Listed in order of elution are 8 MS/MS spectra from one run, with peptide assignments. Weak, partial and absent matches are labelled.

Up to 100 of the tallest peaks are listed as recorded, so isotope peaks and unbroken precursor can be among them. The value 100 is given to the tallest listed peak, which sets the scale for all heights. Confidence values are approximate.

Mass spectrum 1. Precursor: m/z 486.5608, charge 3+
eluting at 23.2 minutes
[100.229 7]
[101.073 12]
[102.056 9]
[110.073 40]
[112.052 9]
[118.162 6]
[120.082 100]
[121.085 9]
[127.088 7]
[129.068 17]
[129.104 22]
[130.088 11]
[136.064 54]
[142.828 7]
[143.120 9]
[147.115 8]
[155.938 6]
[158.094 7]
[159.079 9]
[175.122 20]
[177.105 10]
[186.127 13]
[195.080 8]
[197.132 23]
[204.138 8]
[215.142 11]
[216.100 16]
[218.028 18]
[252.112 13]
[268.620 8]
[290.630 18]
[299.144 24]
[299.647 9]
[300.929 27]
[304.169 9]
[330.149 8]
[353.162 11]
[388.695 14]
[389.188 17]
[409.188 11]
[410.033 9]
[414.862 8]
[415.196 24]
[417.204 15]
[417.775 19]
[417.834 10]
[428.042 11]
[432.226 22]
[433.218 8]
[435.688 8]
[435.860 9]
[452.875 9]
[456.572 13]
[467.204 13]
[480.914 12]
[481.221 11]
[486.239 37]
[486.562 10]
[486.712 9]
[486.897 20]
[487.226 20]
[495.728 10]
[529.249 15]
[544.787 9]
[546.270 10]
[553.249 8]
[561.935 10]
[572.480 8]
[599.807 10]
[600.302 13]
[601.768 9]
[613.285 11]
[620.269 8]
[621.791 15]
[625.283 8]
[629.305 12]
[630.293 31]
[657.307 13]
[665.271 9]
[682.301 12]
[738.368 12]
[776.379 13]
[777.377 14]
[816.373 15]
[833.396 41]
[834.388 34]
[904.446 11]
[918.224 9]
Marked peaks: 175.122 is y1 +R, 304.169 is y2 +E, 432.226 is y3 +Q, 546.270 is y4 +N, 629.305 is y5 +T(-h2o), 776.379 is y6 +F, 388.695 is y6 2+, 833.396 is y7 +G, 417.204 is y7 2+, 904.446 is y8 +A, 621.791 is y11 2+ +HNS, 414.862 is y11 3+, 452.875 is y12 3+ +N, 216.100 is b2 +TN, 353.162 is b3 +H, 467.204 is b4 +N, 625.283 is b6 +SA, 682.301 is b7 +G, 158.094 is y1-NH3, 415.196 is y3-NH3, 529.249 is y4-NH3, 816.373 is y7-NH3, 613.285 is y11-NH3 2+, 268.620 is b5-H2O 2+, 665.271 is b7-NH3, 486.562 is parent 3+, 101.073 is Q immonium, 102.056 is E immonium, 110.073 is H immonium, 120.082 is F immonium, 121.085 is F immonium M+1
Call: TNHNSAGFT(-h2o)NQER (85%); or anything else (15%)
Modified residues: dehydration on T9
Calculated monoisotopic mass: 1456.6444 Da
Matched intensity: 40%
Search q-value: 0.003
Precursor neutral mass: 1456.661 Da

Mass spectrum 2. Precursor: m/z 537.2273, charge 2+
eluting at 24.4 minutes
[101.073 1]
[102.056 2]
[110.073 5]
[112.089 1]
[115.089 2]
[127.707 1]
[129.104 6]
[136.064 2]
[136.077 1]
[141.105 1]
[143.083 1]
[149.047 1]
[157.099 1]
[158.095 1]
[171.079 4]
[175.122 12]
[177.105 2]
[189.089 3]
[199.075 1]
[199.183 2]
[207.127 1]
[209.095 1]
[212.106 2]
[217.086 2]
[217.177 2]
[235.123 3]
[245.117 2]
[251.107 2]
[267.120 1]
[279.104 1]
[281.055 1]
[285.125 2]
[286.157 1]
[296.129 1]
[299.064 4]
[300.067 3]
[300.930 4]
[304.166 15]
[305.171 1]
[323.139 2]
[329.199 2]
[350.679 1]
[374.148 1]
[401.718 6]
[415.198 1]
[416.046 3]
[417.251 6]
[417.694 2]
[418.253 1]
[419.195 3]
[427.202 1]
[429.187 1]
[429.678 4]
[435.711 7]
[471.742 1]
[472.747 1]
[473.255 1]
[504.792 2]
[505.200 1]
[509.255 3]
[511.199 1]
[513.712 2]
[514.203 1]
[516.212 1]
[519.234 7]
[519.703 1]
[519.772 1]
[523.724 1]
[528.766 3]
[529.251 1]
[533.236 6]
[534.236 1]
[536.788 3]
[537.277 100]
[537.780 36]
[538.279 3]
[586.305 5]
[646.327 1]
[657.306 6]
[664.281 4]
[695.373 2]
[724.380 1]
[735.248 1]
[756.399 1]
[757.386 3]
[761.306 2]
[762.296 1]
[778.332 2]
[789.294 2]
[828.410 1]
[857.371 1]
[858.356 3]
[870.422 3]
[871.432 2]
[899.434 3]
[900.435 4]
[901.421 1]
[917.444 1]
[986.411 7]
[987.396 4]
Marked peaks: 175.122 is y1 +R, 304.166 is y2 +E, 419.195 is y3 +D, 533.236 is y4 +N, 267.120 is y4 2+, 664.281 is y5 +M, 778.332 is y6 +N, 199.075 is b2 +S(-h2o)E, 296.129 is b3 +P, 158.095 is y1-NH3, 286.157 is y2-H2O, 516.212 is y4-NH3, 761.306 is y6-NH3, 857.371 is y7-H2O, 858.356 is y7-NH3, 429.187 is y7-H2O 2+, 429.678 is y7-NH3 2+, 986.411 is y8-H2O, 987.396 is y8-NH3, 171.079 is a2, 102.056 is E immonium, 112.089 is R-NH3 immonium, 305.171 is y2 M+1, 534.236 is y4 M+1
Call: S(-h2o)EPNMNDER (50%); or SE(-h2o)PNMNDER (25%); or anything else (25%)
Same sequence; the site is what is uncertain.
Precursor neutral mass: 1072.440 Da

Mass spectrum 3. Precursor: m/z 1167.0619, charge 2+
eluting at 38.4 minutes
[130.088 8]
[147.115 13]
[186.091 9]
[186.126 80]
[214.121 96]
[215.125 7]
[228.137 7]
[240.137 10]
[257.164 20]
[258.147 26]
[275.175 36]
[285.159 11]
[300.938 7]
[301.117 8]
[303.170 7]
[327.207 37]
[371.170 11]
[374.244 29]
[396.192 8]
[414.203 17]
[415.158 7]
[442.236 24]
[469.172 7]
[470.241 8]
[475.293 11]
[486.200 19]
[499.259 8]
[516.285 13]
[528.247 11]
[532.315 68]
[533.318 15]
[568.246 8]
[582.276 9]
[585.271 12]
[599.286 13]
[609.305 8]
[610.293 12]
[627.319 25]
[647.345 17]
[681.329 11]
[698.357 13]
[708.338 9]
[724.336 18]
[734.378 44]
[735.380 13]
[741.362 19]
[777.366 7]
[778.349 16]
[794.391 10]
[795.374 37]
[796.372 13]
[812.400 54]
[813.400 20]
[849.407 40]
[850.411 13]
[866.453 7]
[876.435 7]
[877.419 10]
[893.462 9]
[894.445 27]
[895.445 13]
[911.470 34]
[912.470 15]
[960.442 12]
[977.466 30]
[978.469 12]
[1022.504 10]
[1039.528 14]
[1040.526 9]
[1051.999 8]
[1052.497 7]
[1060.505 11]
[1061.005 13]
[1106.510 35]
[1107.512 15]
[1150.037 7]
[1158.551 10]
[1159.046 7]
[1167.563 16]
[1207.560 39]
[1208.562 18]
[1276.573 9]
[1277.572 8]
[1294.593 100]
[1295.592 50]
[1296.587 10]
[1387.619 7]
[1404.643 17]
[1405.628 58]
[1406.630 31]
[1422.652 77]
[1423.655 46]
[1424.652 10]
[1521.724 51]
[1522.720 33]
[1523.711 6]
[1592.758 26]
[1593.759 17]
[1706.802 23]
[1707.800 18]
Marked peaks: 147.115 is y1 +K, 275.175 is y2 +Q, 374.244 is y3 +V, 475.293 is y4 +T, 532.315 is y5 +G, 647.345 is y6 +N(deam), 734.378 is y7 +S, 849.407 is y8 +D, 977.466 is y9 +Q, 1106.510 is y10 +E, 1207.560 is y11 +T, 1294.593 is y12 +S, 1422.652 is y13 +Q, 1521.724 is y14 +V, 1592.758 is y15 +A, 1706.802 is y16 +N, 1060.505 is y20 2+, 214.121 is b2 +NV, 327.207 is b3 +L, 442.236 is b4 +D, 499.259 is b5 +G, 627.319 is b6 +Q, 741.362 is b7 +N, 812.400 is b8 +A, 911.470 is b9 +V, 1039.528 is b10 +Q, 130.088 is y1-NH3, 257.164 is y2-H2O, 258.147 is y2-NH3, 960.442 is y9-NH3, 1276.573 is y12-H2O, 1404.643 is y13-H2O, 1405.628 is y13-NH3, 1051.999 is y20-NH3 2+, 609.305 is b6-H2O, 610.293 is b6-NH3, 724.336 is b7-NH3, 794.391 is b8-H2O, 795.374 is b8-NH3, 893.462 is b9-H2O, 894.445 is b9-NH3, 1022.504 is b10-NH3, 186.126 is a2, 1158.551 is parent-NH3 2+, 186.091 is int. GQ, 228.137 is int. VQ, 285.159 is int. NAV, 301.117 is int. DGQ, 371.170 is int. GQNA, 414.203 is int. LDGQ, 215.125 is b2 M+1, 533.318 is y5 M+1, 735.380 is y7 M+1, 796.372 is b8-NH3 M+1, 813.400 is b8 M+1, 850.411 is y8 M+1, 895.445 is b9-NH3 M+1, 912.470 is b9 M+1, 978.469 is y9 M+1, 1040.526 is b10 M+1, 1052.497 is y20-NH3 2+ M+1, 1061.005 is y20 2+ M+1, 1107.512 is y10 M+1, 1159.046 is parent-NH3 2+ M+1, 1208.562 is y11 M+1, 1277.572 is y12-H2O M+1, 1295.592 is y12 M+1, 1296.587 is y12 M+2, 1406.630 is y13-NH3 M+1, 1423.655 is y13 M+1, 1424.652 is y13 M+2, 1522.720 is y14 M+1, 1523.711 is y14 M+2, 1593.759 is y15 M+1, 1707.800 is y16 M+1
Call: NVLDGQNAVQSTEQDSN(deam)GTVQK (99%)
Modified residues: deamidation on N17
Calculated monoisotopic mass: 2332.0779 Da
Matched intensity: 88%
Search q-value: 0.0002
Precursor neutral mass: 2332.109 Da

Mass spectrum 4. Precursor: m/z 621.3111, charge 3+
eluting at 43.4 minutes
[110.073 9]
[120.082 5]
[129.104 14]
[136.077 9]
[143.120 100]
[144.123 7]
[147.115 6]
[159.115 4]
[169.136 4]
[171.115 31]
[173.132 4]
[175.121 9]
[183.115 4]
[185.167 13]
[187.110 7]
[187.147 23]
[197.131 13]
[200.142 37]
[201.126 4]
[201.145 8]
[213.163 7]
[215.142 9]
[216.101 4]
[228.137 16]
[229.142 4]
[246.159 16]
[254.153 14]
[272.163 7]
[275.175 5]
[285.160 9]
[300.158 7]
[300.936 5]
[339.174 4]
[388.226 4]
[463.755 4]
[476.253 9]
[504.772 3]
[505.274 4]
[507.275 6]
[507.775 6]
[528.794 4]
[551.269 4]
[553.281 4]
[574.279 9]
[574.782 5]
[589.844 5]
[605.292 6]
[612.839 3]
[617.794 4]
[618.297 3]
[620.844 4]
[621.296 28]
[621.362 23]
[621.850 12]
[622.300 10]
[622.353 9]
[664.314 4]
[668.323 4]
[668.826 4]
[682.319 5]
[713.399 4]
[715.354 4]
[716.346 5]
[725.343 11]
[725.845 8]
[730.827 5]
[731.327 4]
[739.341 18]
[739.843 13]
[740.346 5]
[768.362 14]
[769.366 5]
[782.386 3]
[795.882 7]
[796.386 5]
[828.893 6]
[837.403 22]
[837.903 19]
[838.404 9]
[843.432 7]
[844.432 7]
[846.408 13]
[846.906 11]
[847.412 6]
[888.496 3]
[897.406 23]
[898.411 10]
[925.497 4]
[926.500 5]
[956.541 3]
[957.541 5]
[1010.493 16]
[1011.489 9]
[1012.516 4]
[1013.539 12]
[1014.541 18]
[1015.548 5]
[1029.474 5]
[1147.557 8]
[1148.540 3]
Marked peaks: 175.121 is y1 +R, 246.159 is y2 +A, 476.253 is y4 +TE, 605.292 is y5 +E, 768.362 is y6 +Y, 897.406 is y7 +E, 1010.493 is y8 +I, 1147.557 is y9 +H, 574.279 is y9 2+, 617.794 is y10 2+ +S, 682.319 is y11 2+ +T(fo), 739.341 is y12 2+ +N, 795.882 is y13 2+ +I, 846.408 is y14 2+ +T, 171.115 is b2 +GI, 272.163 is b3 +T, 730.827 is y12-NH3 2+, 837.403 is y14-H2O 2+, 254.153 is b3-H2O, 143.120 is a2, 187.147 is int. IT-CO, 197.131 is int. IT-H2O, 200.142 is int. IN-CO, 215.142 is int. IT, 228.137 is int. IN, 110.073 is H immonium, 136.077 is Y immonium, 144.123 is a2 M+1, 201.145 is int. IN-CO M+1, 229.142 is int. IN M+1, 574.782 is y9 2+ M+1, 618.297 is y10 2+ M+1, 731.327 is y12-NH3 2+ M+1, 739.843 is y12 2+ M+1, 740.346 is y12 2+ M+2, 769.366 is y6 M+1, 796.386 is y13 2+ M+1, 837.903 is y14-H2O 2+ M+1, 838.404 is y14-H2O 2+ M+2, 846.906 is y14 2+ M+1, 847.412 is y14 2+ M+2, 898.411 is y7 M+1, 1011.489 is y8 M+1
Call: GITINT(fo)SHIEYETEAR (75%); or GITINTS(fo)HIEYETEAR (15%)
Same sequence; the site is what is uncertain.
Precursor neutral mass: 1860.911 Da

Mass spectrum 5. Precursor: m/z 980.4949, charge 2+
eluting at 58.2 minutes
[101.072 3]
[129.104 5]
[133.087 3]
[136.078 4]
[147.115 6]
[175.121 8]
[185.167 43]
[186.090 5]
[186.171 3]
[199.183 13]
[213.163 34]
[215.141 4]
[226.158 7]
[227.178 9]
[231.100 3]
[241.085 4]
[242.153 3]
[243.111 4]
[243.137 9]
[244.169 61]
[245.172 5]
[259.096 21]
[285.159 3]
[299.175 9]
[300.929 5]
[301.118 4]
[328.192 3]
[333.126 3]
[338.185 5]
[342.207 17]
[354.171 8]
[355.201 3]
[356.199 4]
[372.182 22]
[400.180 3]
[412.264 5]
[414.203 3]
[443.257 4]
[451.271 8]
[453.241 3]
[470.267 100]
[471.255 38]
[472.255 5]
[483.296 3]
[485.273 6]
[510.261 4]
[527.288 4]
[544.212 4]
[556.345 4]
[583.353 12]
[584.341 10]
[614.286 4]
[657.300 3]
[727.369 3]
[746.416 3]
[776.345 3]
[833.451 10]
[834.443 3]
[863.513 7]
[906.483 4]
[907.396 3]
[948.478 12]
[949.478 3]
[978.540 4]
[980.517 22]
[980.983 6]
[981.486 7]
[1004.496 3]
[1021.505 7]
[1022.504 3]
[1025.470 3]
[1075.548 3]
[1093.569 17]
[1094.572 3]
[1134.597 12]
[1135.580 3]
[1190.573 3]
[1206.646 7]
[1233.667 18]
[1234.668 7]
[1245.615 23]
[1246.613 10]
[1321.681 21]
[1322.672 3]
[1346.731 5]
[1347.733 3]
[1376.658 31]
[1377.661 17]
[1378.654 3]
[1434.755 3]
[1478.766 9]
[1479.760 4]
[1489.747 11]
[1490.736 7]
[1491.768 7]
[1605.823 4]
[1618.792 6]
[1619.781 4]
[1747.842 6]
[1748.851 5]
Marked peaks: 147.115 is y1 +K, 244.169 is y2 +P, 470.267 is y4 +PE, 583.353 is y5 +I, 746.416 is y6 +Y, 833.451 is y7 +S, 948.478 is y8 +D, 1245.615 is y11 +D(-h2o)TV, 1376.658 is y12 +M, 1489.747 is y13 +L, 1618.792 is y14 +E, 1747.842 is y15 +E, 213.163 is b2 +VI, 342.207 is b3 +E, 471.255 is b4 +E, 584.341 is b5 +L, 129.104 is y1-H2O, 226.158 is y2-H2O, 355.201 is y3-H2O, 453.241 is b4-H2O, 185.167 is a2, 443.257 is a4, 556.345 is a5, 215.141 is int. IE-CO, 231.100 is int. EE-CO, 241.085 is int. EE-H2O, 243.137 is int. IE, 259.096 is int. EE, 354.171 is int. IEE-H2O, 372.182 is int. IEE, 136.078 is Y immonium, 186.171 is a2 M+1, 245.172 is y2 M+1, 472.255 is b4 M+1, 949.478 is y8 M+1, 1246.613 is y11 M+1, 1377.661 is y12 M+1, 1378.654 is y12 M+2, 1619.781 is y14 M+1, 1748.851 is y15 M+1
Call: VIEELMD(-h2o)TVDSYIPEPK (45%); or VIEELMDT(-h2o)VDSYIPEPK (40%)
Same sequence; the site is what is uncertain.
Precursor neutral mass: 1958.975 Da

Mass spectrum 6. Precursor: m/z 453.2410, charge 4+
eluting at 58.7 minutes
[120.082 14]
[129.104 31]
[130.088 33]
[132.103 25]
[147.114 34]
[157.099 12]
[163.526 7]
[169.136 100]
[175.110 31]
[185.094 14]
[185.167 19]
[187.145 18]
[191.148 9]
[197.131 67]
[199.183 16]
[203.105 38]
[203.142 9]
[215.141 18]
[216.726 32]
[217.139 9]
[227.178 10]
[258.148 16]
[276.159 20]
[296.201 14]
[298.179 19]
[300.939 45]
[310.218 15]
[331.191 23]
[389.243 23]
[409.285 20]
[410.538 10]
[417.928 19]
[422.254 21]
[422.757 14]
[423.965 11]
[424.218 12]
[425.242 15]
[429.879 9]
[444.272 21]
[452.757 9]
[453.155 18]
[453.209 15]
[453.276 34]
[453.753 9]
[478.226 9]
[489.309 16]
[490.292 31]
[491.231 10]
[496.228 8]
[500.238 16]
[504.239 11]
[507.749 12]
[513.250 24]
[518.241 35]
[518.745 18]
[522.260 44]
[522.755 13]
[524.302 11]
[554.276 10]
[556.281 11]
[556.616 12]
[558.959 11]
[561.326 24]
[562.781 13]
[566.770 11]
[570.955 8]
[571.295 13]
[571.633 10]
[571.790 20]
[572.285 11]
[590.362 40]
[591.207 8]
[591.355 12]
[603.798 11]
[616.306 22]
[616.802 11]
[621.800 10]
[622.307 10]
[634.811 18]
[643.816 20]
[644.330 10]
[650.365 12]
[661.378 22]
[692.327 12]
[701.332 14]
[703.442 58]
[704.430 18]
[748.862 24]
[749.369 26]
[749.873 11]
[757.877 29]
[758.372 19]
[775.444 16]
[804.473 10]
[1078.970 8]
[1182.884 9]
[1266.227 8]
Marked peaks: 147.114 is y1 +K, 276.159 is y2 +E, 389.243 is y3 +L, 490.292 is y4 +T, 561.326 is y5 +A, 522.260 is y9 2+, 571.790 is y10 2+ +V, 643.816 is y12 2+ +GS, 701.332 is y13 2+ +D, 757.877 is y14 2+ +I, 197.131 is b2 +VP, 296.201 is b3 +V, 409.285 is b4 +I, 129.104 is y1-H2O, 130.088 is y1-NH3, 258.148 is y2-H2O, 513.250 is y9-H2O 2+, 562.781 is y10-H2O 2+, 634.811 is y12-H2O 2+, 692.327 is y13-H2O 2+, 748.862 is y14-H2O 2+, 749.369 is y14-NH3 2+, 650.365 is b7-H2O, 169.136 is a2, 310.218 is int. PVI, 425.242 is int. PVID, 749.873 is y14-NH3 2+ M+1, 758.372 is y14 2+ M+1
Call: VPVIDGSVTELTATLEK with a calcium ion in place of two protons (+37.947 Da) (unlocalised) (90%)
Precursor neutral mass: 1808.935 Da

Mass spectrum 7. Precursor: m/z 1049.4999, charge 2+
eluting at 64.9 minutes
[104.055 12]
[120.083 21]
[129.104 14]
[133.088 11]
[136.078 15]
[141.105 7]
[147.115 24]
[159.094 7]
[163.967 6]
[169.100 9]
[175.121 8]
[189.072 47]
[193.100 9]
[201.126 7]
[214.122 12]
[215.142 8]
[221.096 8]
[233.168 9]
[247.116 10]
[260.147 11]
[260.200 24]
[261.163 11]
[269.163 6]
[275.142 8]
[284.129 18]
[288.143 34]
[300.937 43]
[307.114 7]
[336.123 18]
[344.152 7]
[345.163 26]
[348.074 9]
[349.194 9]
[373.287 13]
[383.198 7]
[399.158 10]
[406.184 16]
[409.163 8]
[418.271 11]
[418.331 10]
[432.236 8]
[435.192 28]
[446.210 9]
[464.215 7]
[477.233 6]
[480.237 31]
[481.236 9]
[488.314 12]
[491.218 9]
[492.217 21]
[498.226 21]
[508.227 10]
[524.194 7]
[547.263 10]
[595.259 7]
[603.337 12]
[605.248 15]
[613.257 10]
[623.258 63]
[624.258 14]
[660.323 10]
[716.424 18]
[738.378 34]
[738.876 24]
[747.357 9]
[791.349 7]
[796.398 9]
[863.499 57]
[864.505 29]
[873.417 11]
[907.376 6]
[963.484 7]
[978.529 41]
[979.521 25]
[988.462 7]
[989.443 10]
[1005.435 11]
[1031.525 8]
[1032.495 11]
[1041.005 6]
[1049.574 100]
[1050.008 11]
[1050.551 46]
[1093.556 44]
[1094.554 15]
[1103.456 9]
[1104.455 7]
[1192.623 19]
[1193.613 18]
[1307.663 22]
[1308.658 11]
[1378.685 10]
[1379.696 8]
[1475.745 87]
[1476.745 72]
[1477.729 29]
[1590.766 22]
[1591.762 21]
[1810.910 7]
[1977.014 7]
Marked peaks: 147.115 is y1 +K, 260.200 is y2 +I, 373.287 is y3 +I, 488.314 is y4 +D, 603.337 is y5 +D, 716.424 is y6 +L, 863.499 is y7 +F, 978.529 is y8 +N(deam), 1093.556 is y9 +D, 1192.623 is y10 +V, 1307.663 is y11 +D, 1378.685 is y12 +A, 1475.745 is y13 +P, 738.378 is y13 2+, 1590.766 is y14 +D, 189.072 is b2 +MG, 288.143 is b3 +V, 345.163 is b4 +G, 508.227 is b5 +Y, 623.258 is b6 +D, 791.349 is b8 +PA, 1005.435 is b10 +DV, 129.104 is y1-H2O, 605.248 is b6-H2O, 260.147 is a3, 480.237 is a5, 595.259 is a6, 141.105 is int. PA-CO, 169.100 is int. PA, 193.100 is int. GY-CO, 214.122 is int. GVG, 221.096 is int. GY, 233.168 is int. FL-CO, 261.163 is int. FL, 284.129 is int. DPA, 336.123 is int. GYD, 344.152 is int. LDD, 383.198 is int. PADV, 399.158 is int. DPAD, 435.192 is int. VGYD, 491.218 is int. DN(deam)FL, 498.226 is int. PADVD, 613.257 is int. PADVDN(deam), 104.055 is M immonium, 120.083 is F immonium, 136.078 is Y immonium, 481.236 is a5 M+1, 624.258 is b6 M+1, 738.876 is y13 2+ M+1, 864.505 is y7 M+1, 1094.554 is y9 M+1, 1308.658 is y11 M+1, 1379.696 is y12 M+1, 1476.745 is y13 M+1, 1591.762 is y14 M+1
Call: MGVGYDPADVDN(deam)FLDDIIK (99%)
Modified residues: deamidation on N12
Calculated monoisotopic mass: 2096.9612 Da
Matched intensity: 66%
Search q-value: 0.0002
Precursor neutral mass: 2096.985 Da

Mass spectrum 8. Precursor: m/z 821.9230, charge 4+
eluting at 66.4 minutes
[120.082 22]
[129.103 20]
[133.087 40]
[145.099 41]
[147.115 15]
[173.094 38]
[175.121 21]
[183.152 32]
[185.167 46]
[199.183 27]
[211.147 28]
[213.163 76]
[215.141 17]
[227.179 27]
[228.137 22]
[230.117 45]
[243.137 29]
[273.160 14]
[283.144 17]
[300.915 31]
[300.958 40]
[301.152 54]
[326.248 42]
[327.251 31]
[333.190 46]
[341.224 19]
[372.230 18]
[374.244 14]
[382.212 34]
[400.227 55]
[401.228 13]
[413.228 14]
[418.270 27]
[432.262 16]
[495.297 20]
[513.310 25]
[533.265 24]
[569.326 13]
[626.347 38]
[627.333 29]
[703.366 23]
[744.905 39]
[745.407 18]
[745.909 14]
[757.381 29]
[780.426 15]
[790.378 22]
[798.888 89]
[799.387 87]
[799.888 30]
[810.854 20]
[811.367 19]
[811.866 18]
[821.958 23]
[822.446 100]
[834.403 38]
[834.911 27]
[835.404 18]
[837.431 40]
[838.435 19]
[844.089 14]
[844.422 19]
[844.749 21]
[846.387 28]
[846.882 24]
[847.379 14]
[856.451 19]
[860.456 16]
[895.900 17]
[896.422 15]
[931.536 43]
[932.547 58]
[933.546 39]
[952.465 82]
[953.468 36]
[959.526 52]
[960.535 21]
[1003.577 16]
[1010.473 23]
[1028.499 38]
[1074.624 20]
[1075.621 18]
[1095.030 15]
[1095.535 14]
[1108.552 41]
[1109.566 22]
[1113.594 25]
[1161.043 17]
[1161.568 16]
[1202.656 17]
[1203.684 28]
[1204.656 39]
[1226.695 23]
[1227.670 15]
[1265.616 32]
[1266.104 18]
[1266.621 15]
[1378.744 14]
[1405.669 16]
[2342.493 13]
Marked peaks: 175.121 is y1 +R, 333.190 is y3 +SA, 432.262 is y4 +V, 569.326 is y5 +H, 626.347 is y6 +G, 757.381 is y7 +M, 856.451 is y8 +V, 1028.499 is y10 +GD, 810.854 is y15 2+, 846.387 is y16 2+ +A, 895.900 is y17 2+ +V, 952.465 is y18 2+ +I, 1095.030 is y21 2+ +AVD, 1265.616 is y24 2+ +PIM, 844.089 is y24 3+, 173.094 is b2 +TA, 230.117 is b3 +G, 301.152 is b4 +A, 400.227 is b5 +V, 513.310 is b6 +I, 1010.473 is y10-H2O, 283.144 is b4-H2O, 382.212 is b5-H2O, 495.297 is b6-H2O, 145.099 is a2, 273.160 is a4, 372.230 is a5, 228.137 is int. GAV, 326.248 is int. VIL, 341.224 is int. GAVI, 413.228 is int. PIMA, 401.228 is b5 M+1, 844.422 is y24 3+ M+1, 846.882 is y16 2+ M+1, 847.379 is y16 2+ M+2, 1095.535 is y21 2+ M+1
Call: TAGAVILEPIMAVDIVAPEDNLGDVMGHVSAR, carrying an aluminium ion in place of three protons (+23.958 Da) at an undetermined site (90%)
Precursor neutral mass: 3283.663 Da

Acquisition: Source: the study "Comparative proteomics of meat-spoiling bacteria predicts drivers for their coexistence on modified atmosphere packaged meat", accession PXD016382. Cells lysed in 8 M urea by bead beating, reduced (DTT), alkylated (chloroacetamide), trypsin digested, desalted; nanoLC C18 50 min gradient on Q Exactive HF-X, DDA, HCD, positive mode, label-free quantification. Recorded for this sample: material: bacterial cells; medium: meat simulation medium; time: exponential growth phase. Protease: trypsin. For these measurements the instrument was Q Exactive HF-X and fragmentation was done by HCD.